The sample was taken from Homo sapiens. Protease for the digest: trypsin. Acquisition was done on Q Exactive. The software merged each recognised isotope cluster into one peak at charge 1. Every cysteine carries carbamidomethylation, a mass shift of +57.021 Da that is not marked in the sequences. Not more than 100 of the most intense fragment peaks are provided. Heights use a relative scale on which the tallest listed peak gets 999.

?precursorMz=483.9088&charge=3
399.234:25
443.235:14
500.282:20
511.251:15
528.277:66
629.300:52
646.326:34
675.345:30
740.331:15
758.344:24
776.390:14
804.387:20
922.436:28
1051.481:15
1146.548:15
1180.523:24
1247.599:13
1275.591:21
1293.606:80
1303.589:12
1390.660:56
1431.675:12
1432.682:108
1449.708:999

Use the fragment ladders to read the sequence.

Taking the precursor at m/z 483.9088 with its charge of 3+, we get a neutral mass of 1448.705 Da.

From a start of water plus a proton (19.018), the y ions read from the C-terminal end:
y? 646.326: +627.308 = an unread stretch
y? 922.436: +276.110 = a gap (could be E + F, in either order)
y? 1051.481: +129.045 = E
y? 1180.523: +129.042 = E
y? 1293.606: +113.083 = L/I
What remains between the final y ion and the whole peptide (MH+)? 156.11 = R

b ladder, read from the N-terminal end, beginning with a proton (1.007):
b? 399.234: +398.227 = an unread stretch
b? 528.277: +129.043 = E
b? 675.345: +147.068 = F
b? 804.387: +129.042 = E
b? 1146.548: +342.161 = a gap (could be R + W, in either order)
b? 1275.591: +129.043 = E
Gap from the last b ion to MH+ - H2O: 156.11 = R

From these steps alone: RLEEFE[342.161 Da]ER. L stands for leucine or isoleucine, which have the same mass.

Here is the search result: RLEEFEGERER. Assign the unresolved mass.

- GER: calculated 342.165, observed 342.161
Total: 1448.701 Da calculated, 1448.705 Da from the precursor.

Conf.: 0.99
Ion assignments: y5 (646.326) | y7 (922.436) | y8 (1051.481) | y9 (1180.523) | y10 (1293.606) | b3 (399.234) | b4 (528.277) | b5 (675.345) | b6 (804.387) | b9 (1146.548) | b10 (1275.591) | y3-NH3 (443.235) | y5-NH3 (629.300) | y6-NH3 (758.344) | b4-NH3 (511.251) | a4 (500.282) | a6 (776.390) | a10 (1247.599) | precursor (1449.708)